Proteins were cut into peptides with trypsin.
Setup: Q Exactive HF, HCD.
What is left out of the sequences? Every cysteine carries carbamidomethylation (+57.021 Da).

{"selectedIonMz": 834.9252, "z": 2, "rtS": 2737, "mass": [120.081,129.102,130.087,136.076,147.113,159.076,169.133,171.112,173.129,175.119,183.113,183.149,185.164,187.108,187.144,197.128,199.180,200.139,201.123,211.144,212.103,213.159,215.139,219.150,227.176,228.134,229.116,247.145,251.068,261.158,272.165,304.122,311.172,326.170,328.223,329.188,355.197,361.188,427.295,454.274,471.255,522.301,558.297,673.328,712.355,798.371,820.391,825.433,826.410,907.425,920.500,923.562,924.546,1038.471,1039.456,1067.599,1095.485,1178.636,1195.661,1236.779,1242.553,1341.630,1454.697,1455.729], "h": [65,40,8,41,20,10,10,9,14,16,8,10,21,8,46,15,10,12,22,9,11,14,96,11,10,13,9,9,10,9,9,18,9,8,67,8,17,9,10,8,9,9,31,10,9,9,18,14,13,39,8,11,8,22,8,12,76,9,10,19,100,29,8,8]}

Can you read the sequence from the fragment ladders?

Precursor m/z 834.9252 at 2+ works out to 1667.836 Da neutral mass.

From the C-terminus, the y series, with water plus one proton (19.018) as its origin:
y1 175.119: +156.101 = R
y3 329.188: +154.069 = tentatively G + P, order unknown
y5 558.297: +229.109 = tentatively Q + T, order unknown
y6 673.328: +115.031 = D
y7 820.391: +147.063 = F
y8 907.425: +87.034 = S
y9 1038.471: +131.046 = M
y10 1095.485: +57.014 = G
y11 1242.553: +147.068 = F
y12 1341.630: +99.077 = V
y13 1454.697: +113.067 = L/I
Last y ion to whole peptide (MH+): 214.15 = tentatively L/I + T, order unknown

b ladder as read from the N-terminus, with a proton (1.007) as the base:
b2 215.139: +214.132 = tentatively L/I + T, order unknown
b3 328.223: +113.084 = L/I
b4 427.295: +99.072 = V

That gives [214.132 Da]LVFGMSFD[229.109 Da][154.069 Da]R; these steps do not settle the rest. Mass does not tell L from I, so L stands for either.

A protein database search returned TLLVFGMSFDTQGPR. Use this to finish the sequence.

Gap 214.132 -> TL (214.132)
Gap 229.109 -> TQ (229.106)
Gap 154.069 -> GP (154.074)
The whole peptide comes to 1667.834 Da, against 1667.836 measured.

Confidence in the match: 0.99
Matched peaks: 120.081 immonium F; 175.119 y_1; 185.164 int LV-CO; 187.144 a_2; 197.128 b_2-H2O; 199.180 int LL-CO; 213.159 int LV; 215.139 b_2; 219.150 int VF-CO; 227.176 int LL; 247.145 int VF; 328.223 b_3; 329.188 y_3; 427.295 b_4; 558.297 y_5; 673.328 y_6; 820.391 y_7; 826.410 parent-NH3^2; 907.425 y_8; 1038.471 y_9; 1095.485 y_10; 1242.553 y_11; 1341.630 y_12; 1454.697 y_13